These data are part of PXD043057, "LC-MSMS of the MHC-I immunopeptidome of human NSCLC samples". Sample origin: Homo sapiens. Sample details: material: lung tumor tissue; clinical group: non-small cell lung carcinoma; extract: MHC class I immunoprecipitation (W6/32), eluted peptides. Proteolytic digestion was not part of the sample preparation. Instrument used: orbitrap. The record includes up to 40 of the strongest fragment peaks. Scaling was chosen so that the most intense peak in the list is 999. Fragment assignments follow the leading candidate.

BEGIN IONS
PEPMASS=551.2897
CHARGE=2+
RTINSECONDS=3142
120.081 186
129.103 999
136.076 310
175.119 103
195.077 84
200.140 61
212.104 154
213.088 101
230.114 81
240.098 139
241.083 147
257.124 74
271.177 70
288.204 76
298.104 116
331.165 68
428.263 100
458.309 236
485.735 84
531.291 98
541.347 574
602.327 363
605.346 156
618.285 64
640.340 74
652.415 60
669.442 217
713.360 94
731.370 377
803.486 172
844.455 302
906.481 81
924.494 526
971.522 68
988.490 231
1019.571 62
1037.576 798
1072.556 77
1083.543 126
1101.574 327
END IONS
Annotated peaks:
ion	m/z
y2 +RL	288.204
y4 +AV	458.309
y5 +M[Oxidation]	605.346
b2 +[Gln->pyro-Glu]-QE	241.083
b3 +G	298.104
y2-NH3	271.177
y5-CH4SO	541.347
y6-CH4SO	669.442
b9-CH4SO	906.481
a2	213.088
precursor	1101.574
Peptide call: [Gln->pyro-Glu]-QEGAKM[Oxidation]AVRL (99%)
PTMs: cyclisation to pyroglutamate on the N-terminus and oxidation on M6 | Formula: C46H80N14O15S | Calculated mass: 1100.5648 Da | Error: +0.0 ppm | Explained intensity: 26% | Bonds covered: 5 of 9 | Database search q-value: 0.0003 | Neutral mass: 1100.565 Da | Stretches of unproven order: Q1-E2, A4-K5, A7-V8, R9-L10